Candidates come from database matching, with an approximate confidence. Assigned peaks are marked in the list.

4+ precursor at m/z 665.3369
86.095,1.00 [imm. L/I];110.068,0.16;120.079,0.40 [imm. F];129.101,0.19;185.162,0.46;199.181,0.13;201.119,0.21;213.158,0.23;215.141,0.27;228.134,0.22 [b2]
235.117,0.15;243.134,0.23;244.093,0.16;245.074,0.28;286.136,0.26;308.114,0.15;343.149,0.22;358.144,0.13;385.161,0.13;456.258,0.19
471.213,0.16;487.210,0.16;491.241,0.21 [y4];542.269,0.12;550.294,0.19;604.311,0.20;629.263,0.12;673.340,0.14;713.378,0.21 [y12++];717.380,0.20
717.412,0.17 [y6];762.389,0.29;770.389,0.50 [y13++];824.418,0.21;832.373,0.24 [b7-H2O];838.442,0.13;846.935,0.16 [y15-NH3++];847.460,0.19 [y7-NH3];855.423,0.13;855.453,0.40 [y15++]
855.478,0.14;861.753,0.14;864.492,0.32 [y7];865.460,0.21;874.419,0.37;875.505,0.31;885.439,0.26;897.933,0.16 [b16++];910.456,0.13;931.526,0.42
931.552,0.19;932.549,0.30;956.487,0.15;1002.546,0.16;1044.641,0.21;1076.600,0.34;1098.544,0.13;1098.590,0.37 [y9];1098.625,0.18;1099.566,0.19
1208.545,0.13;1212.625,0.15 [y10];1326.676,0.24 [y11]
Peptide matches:
1. VQDLFC(cam)SVGLNVNNPHFLIMQGR | 0.90
Modified residues: carbamidomethylation on C6
Calculated mass: 2657.3206 Da
Intensity explained: 34%
Source protein: Structural maintenance of chromosomes protein 2 (SMC2, O95347)
Species: Homo sapiens
Order not fixed by the main ion series: V1-Q2, D3-V8, G9-L10, P15-H16, M20-R23

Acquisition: The sample is from Homo sapiens. Recorded for this sample: material: induced pluripotent stem cells; strain: 32R1-P32. Enzyme used for proteolysis: trypsin. These spectra were measured on TripleTOF 5600.